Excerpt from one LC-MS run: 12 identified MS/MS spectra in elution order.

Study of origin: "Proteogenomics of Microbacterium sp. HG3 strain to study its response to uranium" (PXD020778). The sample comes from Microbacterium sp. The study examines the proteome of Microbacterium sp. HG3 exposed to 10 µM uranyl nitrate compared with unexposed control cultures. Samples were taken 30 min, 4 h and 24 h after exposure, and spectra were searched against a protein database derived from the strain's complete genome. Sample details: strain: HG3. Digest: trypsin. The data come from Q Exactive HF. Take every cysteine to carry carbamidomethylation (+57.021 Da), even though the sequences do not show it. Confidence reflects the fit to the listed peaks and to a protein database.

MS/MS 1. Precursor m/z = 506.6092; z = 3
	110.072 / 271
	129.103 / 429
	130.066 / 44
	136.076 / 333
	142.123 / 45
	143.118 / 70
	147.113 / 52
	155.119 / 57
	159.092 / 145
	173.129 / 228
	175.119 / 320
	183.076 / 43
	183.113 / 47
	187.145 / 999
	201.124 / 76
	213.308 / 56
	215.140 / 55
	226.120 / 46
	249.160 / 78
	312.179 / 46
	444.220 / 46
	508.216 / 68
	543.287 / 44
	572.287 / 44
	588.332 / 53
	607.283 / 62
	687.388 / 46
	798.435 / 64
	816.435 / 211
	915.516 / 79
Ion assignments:
| m/z | ion |
|---|---|
| 175.119 | y1 |
| 508.216 | y4 |
| 607.283 | y5 |
| 201.124 | b2 |
| 798.435 | b7 |
| 444.220 | y4-CH4SO |
| 543.287 | y5-CH4SO |
| 183.113 | b2-H2O |
| 173.129 | a2 |
Peptide candidates:
1. LSALREQLVGM[Oxidation]ER (confidence 90%)
Modifications: oxidation on M11

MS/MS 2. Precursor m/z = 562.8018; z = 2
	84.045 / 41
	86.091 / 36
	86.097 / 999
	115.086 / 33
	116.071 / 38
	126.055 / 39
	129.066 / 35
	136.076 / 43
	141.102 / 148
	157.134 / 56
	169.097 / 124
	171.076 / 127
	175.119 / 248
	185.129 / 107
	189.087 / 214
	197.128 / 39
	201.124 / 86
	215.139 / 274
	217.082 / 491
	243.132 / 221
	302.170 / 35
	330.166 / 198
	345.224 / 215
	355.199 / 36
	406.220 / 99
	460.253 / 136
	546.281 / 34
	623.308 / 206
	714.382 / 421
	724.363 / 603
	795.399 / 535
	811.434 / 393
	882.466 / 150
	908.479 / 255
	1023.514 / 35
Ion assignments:
| m/z | ion |
|---|---|
| 175.119 | y1 |
| 546.281 | y4 |
| 714.382 | y6 |
| 811.434 | y7 |
| 406.220 | y7^2 |
| 882.466 | y8 |
| 243.132 | b2 |
| 215.139 | a2 |
| 141.102 | internal AP-CO |
| 157.134 | internal LA-CO |
| 169.097 | internal AP |
| 185.129 | internal LA |
| 84.045 | E-H2O immonium |
| 86.097 | L/I immonium |
Peptide candidates:
1. ELAPPAEIER (confidence 99%)
Modifications: none
Likely also present: TDLATYDAVR/2 at m/z 562.78, with b2 217.082, b3 330.166, y3 345.224, y4 460.253, y6 724.363, y7 795.399, y9 1023.514

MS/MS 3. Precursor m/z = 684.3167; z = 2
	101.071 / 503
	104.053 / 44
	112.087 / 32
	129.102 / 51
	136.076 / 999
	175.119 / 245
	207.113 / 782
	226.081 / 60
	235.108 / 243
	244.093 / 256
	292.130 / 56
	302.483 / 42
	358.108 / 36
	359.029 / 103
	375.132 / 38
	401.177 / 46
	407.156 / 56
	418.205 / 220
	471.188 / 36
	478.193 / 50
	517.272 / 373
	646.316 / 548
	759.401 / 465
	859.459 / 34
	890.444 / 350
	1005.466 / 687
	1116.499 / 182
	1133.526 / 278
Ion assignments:
| m/z | ion |
|---|---|
| 175.119 | y1 |
| 418.205 | y3 |
| 517.272 | y4 |
| 646.316 | y5 |
| 759.401 | y6 |
| 890.444 | y7 |
| 1005.466 | y8 |
| 1133.526 | y9 |
| 235.108 | b2 |
| 478.193 | b4 |
| 401.177 | y3-NH3 |
| 1116.499 | y9-NH3 |
| 207.113 | a2 |
| 244.093 | internal QD |
| 292.130 | internal YQ |
| 375.132 | internal QDM |
| 407.156 | internal YQD |
| 101.071 | Q immonium |
| 104.053 | M immonium |
| 112.087 | R-NH3 immonium |
| 136.076 | Y immonium |
Peptide candidates:
1. AYQDMLEVNER (confidence 99%)
Modifications: none

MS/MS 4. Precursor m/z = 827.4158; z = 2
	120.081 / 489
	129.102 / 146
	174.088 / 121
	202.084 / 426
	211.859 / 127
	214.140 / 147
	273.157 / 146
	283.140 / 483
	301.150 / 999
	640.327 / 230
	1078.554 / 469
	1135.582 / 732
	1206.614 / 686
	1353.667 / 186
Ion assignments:
| m/z | ion |
|---|---|
| 640.327 | y6 |
| 1078.554 | y10 |
| 1135.582 | y11 |
| 1206.614 | y12 |
| 1353.667 | y13 |
| 202.084 | b2 |
| 301.150 | b3 |
| 129.102 | y1-H2O |
| 283.140 | b3-H2O |
| 174.088 | a2 |
| 273.157 | a3 |
| 120.081 | F immonium |
Peptide candidates:
1. NSVFAGPNNIAYSATK (confidence 90%)
Modifications: none

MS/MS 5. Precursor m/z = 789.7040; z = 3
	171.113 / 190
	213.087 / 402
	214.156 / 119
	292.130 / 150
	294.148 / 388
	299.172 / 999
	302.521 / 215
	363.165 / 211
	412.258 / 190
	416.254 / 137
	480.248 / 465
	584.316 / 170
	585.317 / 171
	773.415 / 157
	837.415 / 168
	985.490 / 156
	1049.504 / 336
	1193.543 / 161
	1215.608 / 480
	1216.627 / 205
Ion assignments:
| m/z | ion |
|---|---|
| 294.148 | y2 |
| 480.248 | y4 |
| 837.415 | y9 |
| 1049.504 | y11 |
| 1193.543 | y13 |
| 171.113 | b2 |
| 299.172 | b3 |
| 412.258 | b4 |
| 416.254 | y4-CH4SO |
| 773.415 | y9-CH4SO |
| 985.490 | y11-CH4SO |
| 213.087 | internal PD |
Peptide candidates:
1. VAQLPDFGAGAM[Oxidation]SGPDGGSGVSVM[Oxidation]K (confidence 90%)
Modifications: oxidation on M12 and oxidation on M24

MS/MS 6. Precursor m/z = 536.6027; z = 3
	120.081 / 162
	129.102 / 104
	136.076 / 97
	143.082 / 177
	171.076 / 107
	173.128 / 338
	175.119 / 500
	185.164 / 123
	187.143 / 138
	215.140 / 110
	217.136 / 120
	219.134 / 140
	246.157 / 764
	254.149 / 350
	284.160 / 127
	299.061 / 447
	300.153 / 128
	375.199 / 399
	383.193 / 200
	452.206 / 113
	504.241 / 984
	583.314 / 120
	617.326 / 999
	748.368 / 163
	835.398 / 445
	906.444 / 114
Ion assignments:
| m/z | ion |
|---|---|
| 175.119 | y1 |
| 246.157 | y2 |
| 375.199 | y3 |
| 504.241 | y4 |
| 617.326 | y5 |
| 748.368 | y6 |
| 835.398 | y7 |
| 906.444 | y8 |
| 300.153 | b3 |
| 383.193 | b4-H2O |
| 583.314 | b6-H2O |
| 187.143 | internal IT-CO |
| 215.140 | internal IT |
Peptide candidates:
1. EGITSITASMIEEAR (confidence 99%)
Modifications: none

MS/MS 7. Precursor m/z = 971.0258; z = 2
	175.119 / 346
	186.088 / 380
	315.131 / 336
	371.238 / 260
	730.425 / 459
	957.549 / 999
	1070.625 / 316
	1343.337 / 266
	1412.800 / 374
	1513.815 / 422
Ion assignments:
| m/z | ion |
|---|---|
| 175.119 | y1 |
| 371.238 | y3 |
| 730.425 | y6 |
| 957.549 | y9 |
| 1070.625 | y10 |
| 1412.800 | y14 |
| 1513.815 | y15 |
| 186.088 | b2 |
| 315.131 | b3 |
Peptide candidates:
1. ANEITDGGLLGGLPVYPVR (confidence 99%)
Modifications: none

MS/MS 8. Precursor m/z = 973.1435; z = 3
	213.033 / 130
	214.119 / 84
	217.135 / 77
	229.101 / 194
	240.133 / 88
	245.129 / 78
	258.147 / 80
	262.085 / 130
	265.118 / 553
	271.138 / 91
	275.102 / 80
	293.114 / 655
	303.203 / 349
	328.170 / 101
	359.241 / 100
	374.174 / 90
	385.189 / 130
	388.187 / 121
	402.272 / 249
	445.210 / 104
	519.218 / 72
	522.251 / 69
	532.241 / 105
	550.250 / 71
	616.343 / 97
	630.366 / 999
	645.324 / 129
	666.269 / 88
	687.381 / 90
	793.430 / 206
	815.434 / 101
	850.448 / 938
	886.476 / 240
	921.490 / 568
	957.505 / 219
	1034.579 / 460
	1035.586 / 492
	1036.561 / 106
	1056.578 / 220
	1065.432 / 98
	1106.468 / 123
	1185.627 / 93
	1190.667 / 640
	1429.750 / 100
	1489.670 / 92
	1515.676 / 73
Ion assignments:
| m/z | ion |
|---|---|
| 303.203 | y3 |
| 402.272 | y4 |
| 630.366 | y6 |
| 793.430 | y7 |
| 850.448 | y8 |
| 921.490 | y9 |
| 1034.579 | y10 |
| 1190.667 | y12 |
| 293.114 | b2 |
| 550.250 | b5 |
| 275.102 | b2-H2O |
| 388.187 | b3-H2O |
| 445.210 | b4-H2O |
| 532.241 | b5-H2O |
| 645.324 | b6-H2O |
| 265.118 | a2 |
| 214.119 | internal NV |
| 229.101 | internal PM |
| 240.133 | internal IGS-H2O |
| 258.147 | internal IGS |
| 262.085 | internal M[Oxidation]N |
| 328.170 | internal PMV |
| 385.189 | internal PMVG |
| 1035.586 | y10 M+1 |
Peptide candidates:
1. EYIGSIDAGFQDAM[Oxidation]NVGVLAGYPMVGVK (confidence 90%)
Modifications: oxidation on M14 | Source protein: Elongation factor G (fusA, A0A4Y4B0X9) | Protein positions: 547-574
Likely also present: PETHSNPLDDPTANPFEVAAQAAADIAR/3 at m/z 973.47, with y3 359.241, y6 616.343, y7 687.381, y8 815.434, y9 886.476, y11 1056.578, y12 1185.627, y14 1429.750

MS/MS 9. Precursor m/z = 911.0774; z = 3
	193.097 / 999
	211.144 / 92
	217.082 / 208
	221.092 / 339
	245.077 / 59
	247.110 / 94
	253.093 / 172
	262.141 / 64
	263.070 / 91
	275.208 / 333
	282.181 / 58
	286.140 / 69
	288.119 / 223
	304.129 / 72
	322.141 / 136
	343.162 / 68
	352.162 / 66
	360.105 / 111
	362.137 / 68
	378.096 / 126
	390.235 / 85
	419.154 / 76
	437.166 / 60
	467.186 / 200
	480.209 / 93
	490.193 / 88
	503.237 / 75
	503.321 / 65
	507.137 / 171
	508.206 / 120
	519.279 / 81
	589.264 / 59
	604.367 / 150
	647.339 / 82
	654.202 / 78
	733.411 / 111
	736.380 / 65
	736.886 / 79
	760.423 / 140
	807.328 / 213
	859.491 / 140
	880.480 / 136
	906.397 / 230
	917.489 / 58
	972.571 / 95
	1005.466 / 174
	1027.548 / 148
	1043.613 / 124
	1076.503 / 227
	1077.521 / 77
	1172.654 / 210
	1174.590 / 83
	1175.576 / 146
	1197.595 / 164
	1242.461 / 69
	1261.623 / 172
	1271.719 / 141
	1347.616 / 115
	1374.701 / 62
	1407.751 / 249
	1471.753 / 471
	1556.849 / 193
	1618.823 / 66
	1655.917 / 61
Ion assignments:
| m/z | ion |
|---|---|
| 275.208 | y2 |
| 390.235 | y3 |
| 503.321 | y4 |
| 604.367 | y5 |
| 733.411 | y6 |
| 880.480 | y7 |
| 1027.548 | y8 |
| 1174.590 | y9 |
| 1261.623 | y10 |
| 1374.701 | y11 |
| 1471.753 | y12 |
| 736.380 | y12^2 |
| 1618.823 | y13 |
| 221.092 | b2 |
| 322.141 | b3 |
| 437.166 | b4 |
| 508.206 | b5 |
| 1407.751 | y12-CH4SO |
| 304.129 | b3-H2O |
| 419.154 | b4-H2O |
| 490.193 | b5-H2O |
| 589.264 | b6-H2O |
| 1242.461 | b11-H2O |
| 193.097 | a2 |
| 480.209 | a5 |
| 211.144 | internal PL |
| 217.082 | internal TD |
| 245.077 | internal DE |
| 247.110 | internal VM[Oxidation] |
| 263.070 | internal M[Oxidation]D |
| 286.140 | internal DAV |
| 288.119 | internal TDA |
| 360.105 | internal DDE |
| 362.137 | internal VM[Oxidation]D |
| 378.096 | internal M[Oxidation]DD |
| 507.137 | internal M[Oxidation]DDE |
| 736.886 | y12^2 M+1 |
Peptide candidates:
1. GYTDAVM[Oxidation]DDEFPLSM[Oxidation]FFETLDKK (confidence 99%)
Modifications: oxidation on M7 and oxidation on M15
Likely also present: HDVDPNEVVAVGDLVEALVLQKEDK/3 at m/z 911.14, with b2 253.093, y2 262.141, b3 352.162, b4 467.186, y4 519.279, y5 647.339, y6 760.423, b7 807.328, y7 859.491, b8 906.397, y8 972.571, b9 1005.466, y9 1043.613, b10 1076.503, y10 1172.654, b11 1175.576, y11 1271.719, b13 1347.616, y14 1556.849, y15 1655.917

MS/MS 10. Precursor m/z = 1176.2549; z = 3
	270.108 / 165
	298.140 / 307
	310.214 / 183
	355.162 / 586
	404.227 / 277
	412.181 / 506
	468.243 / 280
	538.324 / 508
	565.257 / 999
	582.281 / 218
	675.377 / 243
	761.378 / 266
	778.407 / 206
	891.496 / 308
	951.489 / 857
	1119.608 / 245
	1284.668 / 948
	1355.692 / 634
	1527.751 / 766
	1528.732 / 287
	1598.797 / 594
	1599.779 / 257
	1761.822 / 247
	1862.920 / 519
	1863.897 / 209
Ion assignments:
| m/z | ion |
|---|---|
| 404.227 | y4 |
| 675.377 | y7 |
| 951.489 | y9 |
| 1284.668 | y12 |
| 1355.692 | y13 |
| 1527.751 | y15 |
| 1598.797 | y16 |
| 1761.822 | y17 |
| 1862.920 | y18 |
| 468.243 | b5 |
| 582.281 | b6 |
| 778.407 | b8 |
| 891.496 | b9 |
| 1119.608 | b11 |
| 565.257 | b6-NH3 |
| 761.378 | b8-NH3 |
| 270.108 | internal DPG |
| 298.140 | internal PAE |
| 310.214 | internal PVL |
| 355.162 | internal GPAE |
| 412.181 | internal PAEN |
| 538.324 | internal PVLLD |
Peptide candidates:
1. IGPAENPVLLDPGDYLTYAGDAPHVFEATVAGTR (confidence 90%)
Modifications: none

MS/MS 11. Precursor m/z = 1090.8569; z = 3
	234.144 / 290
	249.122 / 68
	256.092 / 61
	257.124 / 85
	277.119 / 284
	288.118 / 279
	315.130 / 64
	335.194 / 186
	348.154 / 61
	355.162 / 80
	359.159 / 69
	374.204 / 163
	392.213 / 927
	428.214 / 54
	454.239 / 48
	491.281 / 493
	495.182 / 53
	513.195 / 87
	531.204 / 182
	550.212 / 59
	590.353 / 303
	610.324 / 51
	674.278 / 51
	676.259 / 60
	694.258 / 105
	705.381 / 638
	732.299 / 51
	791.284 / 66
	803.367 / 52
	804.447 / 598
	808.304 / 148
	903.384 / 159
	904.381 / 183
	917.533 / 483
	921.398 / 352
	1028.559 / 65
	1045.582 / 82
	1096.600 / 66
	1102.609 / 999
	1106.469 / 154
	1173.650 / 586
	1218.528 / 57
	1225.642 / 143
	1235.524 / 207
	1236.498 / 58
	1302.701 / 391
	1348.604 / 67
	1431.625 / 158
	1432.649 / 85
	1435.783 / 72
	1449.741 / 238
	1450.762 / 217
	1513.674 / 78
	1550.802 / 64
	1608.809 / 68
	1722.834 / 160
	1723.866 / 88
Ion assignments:
| m/z | ion |
|---|---|
| 234.144 | y2 |
| 335.194 | y3 |
| 392.213 | y4 |
| 491.281 | y5 |
| 590.353 | y6 |
| 705.381 | y7 |
| 804.447 | y8 |
| 917.533 | y9 |
| 1045.582 | y10 |
| 1102.609 | y11 |
| 1173.650 | y12 |
| 1302.701 | y13 |
| 1449.741 | y14 |
| 1550.802 | y15 |
| 1722.834 | y17 |
| 288.118 | b3 |
| 359.159 | b4 |
| 531.204 | b6 |
| 694.258 | b7 |
| 808.304 | b8 |
| 921.398 | b9 |
| 1106.469 | b11 |
| 1235.524 | b12 |
| 1348.604 | b13 |
| 374.204 | y4-H2O |
| 1028.559 | y10-NH3 |
| 513.195 | b6-H2O |
| 676.259 | b7-H2O |
| 791.284 | b8-NH3 |
| 903.384 | b9-H2O |
| 904.381 | b9-NH3 |
| 1431.625 | b14-H2O |
| 1432.649 | b14-NH3 |
| 249.122 | internal TF |
| 257.124 | internal AGQ |
| 277.119 | internal FE |
| 315.130 | internal GQE |
| 348.154 | internal FEA |
| 428.214 | internal LGQE |
Peptide candidates:
1. TADAGDYNLGQELTVDGTFEAGQLVDVVGTSK (confidence 99%)
Modifications: none

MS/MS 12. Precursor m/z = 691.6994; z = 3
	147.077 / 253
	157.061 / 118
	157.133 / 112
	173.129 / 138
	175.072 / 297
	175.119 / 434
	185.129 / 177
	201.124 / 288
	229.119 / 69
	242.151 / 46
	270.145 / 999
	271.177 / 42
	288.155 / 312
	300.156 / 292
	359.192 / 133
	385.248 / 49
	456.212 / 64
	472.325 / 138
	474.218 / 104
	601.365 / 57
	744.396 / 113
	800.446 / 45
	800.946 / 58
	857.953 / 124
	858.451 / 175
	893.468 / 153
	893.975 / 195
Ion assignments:
| m/z | ion |
|---|---|
| 175.119 | y1 |
| 472.325 | y4 |
| 601.365 | y5 |
| 800.446 | y14^2 |
| 857.953 | y15^2 |
| 893.468 | y16^2 |
| 175.072 | b2 |
| 288.155 | b3 |
| 359.192 | b4 |
| 474.218 | b5 |
| 271.177 | y2-NH3 |
| 157.061 | b2-H2O |
| 270.145 | b3-H2O |
| 456.212 | b5-H2O |
| 147.077 | a2 |
| 157.133 | internal LA-CO |
| 173.129 | internal SL-CO |
| 185.129 | internal LA |
| 201.124 | internal SL |
| 229.119 | internal DI |
| 300.156 | internal LAD |
| 800.946 | y14^2 M+1 |
| 858.451 | y15^2 M+1 |
| 893.975 | y16^2 M+1 |
Peptide candidates:
1. SSLADIVTDADREVEALIR (confidence 90%)
Modifications: none